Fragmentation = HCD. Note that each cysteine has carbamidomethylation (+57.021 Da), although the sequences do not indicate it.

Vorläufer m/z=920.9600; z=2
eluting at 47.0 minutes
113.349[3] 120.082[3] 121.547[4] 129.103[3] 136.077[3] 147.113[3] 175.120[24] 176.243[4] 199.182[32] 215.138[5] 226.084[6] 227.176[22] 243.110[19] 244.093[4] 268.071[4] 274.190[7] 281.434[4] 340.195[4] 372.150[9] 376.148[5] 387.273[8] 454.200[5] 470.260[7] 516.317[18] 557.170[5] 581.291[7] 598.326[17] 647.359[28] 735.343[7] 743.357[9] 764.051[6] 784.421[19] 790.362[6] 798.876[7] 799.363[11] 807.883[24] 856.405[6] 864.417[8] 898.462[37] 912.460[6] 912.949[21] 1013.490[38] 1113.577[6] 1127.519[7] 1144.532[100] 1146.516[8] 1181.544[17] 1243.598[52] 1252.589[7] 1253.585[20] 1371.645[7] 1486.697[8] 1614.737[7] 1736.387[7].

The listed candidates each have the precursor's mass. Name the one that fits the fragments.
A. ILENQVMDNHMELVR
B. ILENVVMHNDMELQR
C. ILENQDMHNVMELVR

The peptide is ILENQVMDNHMELVR (A).

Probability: 99%
Ion assignments:
y9: 1144.532
y10: 1243.598
y8: 1013.490
y7: 898.462
a2: 199.182
y5: 647.359
y13^2: 807.883
y1: 175.120
b2: 227.176
y6: 784.421
int NQ: 243.110
y4: 516.317
b5: 598.326
y13-17^2: 799.363
int ENQ: 372.150
y12^2: 743.357
y3: 387.273
y14^2: 864.417
y9-17: 1127.519
y11: 1371.645
y13: 1614.737
y13-18^2: 798.876
y2: 274.190
b4: 470.260
b5-17: 581.291
prec-17^2: 912.460
int EN-18: 226.084
int EN: 244.093